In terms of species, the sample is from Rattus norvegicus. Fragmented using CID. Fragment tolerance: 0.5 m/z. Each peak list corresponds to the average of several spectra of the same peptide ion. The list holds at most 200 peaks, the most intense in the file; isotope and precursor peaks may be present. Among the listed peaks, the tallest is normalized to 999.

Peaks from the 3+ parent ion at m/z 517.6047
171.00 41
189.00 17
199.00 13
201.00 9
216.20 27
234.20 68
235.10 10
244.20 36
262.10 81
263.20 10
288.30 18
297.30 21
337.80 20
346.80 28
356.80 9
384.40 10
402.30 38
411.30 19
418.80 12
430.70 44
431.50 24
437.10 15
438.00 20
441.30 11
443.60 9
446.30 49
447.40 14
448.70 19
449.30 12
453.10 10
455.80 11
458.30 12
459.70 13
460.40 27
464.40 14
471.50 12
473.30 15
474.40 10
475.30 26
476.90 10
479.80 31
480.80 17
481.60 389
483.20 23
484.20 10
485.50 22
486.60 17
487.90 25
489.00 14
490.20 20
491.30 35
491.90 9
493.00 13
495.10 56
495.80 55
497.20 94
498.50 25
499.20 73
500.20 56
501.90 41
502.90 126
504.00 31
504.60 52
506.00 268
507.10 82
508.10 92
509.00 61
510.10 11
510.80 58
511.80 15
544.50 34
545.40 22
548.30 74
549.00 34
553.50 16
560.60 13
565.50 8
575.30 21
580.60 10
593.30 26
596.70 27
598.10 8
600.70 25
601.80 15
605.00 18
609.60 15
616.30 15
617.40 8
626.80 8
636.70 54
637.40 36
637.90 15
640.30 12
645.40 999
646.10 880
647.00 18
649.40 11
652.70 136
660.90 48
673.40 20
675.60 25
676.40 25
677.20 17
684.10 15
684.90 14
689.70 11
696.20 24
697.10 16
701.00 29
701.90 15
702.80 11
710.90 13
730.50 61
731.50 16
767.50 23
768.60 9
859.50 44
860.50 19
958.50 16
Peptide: C[Carbamidomethyl]TPPHVENAVIVSK
Match confidence: confident
Share of listed intensity explained: 25%; From protein: Complement component receptor 1-like protein (Cr1l, Q63135); Position in protein: 233-246; Protein's organism: Rattus norvegicus; Order taken from the database: C1-T2, N8-V10, I11-K14
Fragment annotation: 446.30 is y_4+; 730.50 is y_7+; 859.50 is y_8+; 479.80 is y_9++; 548.30 is y_10++; 645.40 is y_12++; 262.10 is b_2+; 593.30 is b_5+; 575.30 is b_5-H2O+; 447.40 is y_4+ iso1; 731.50 is y_7+ iso1; 860.50 is y_8+ iso1